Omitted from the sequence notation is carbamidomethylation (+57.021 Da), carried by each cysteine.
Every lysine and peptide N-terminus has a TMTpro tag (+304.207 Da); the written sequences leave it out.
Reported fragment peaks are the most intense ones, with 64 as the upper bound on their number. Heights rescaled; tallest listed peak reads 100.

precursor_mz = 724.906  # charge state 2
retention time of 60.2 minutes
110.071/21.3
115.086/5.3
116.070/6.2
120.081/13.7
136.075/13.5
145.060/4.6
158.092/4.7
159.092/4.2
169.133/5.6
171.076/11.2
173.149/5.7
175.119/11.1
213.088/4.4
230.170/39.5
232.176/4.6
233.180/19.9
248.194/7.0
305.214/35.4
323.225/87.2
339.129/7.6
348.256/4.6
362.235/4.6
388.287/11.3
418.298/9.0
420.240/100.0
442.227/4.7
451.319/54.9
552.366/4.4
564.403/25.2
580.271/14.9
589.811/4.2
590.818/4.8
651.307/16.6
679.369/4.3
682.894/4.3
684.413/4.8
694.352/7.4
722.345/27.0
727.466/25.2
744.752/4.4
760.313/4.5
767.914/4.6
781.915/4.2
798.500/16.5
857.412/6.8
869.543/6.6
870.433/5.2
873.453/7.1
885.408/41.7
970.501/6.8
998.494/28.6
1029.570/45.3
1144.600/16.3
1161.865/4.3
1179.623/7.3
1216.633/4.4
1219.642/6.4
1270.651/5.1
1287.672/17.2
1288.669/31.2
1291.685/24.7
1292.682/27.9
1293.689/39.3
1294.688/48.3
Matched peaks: 451.319 (y1 +K), 564.403 (y2 +L), 727.466 (y3 +Y), 798.500 (y4 +A), 869.543 (y5 +A), 1029.570 (y6 +C), 420.240 (b1 +N[Deamidated]), 580.271 (b2 +C), 651.307 (b3 +A), 722.345 (b4 +A), 885.408 (b5 +Y), 998.494 (b6 +L), 694.352 (a4), 857.412 (a5), 970.501 (a6), 136.075 (imm Y), 305.214 (whole tag)
Assignment: N[Deamidated]CAAYLK, confident, 99%
Elemental formula: C52[13C]14H107N11[15N]4O18S | Theoretical neutral mass: 1447.7990 Da | Intensity explained: 45% | Cleavages seen: 6 of 6 | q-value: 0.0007 | Measured neutral mass: 1447.797 Da

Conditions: In terms of species, the sample is from Homo sapiens. Cleavage enzyme: trypsin. Setup: Orbitrap Exploris 480, HCD.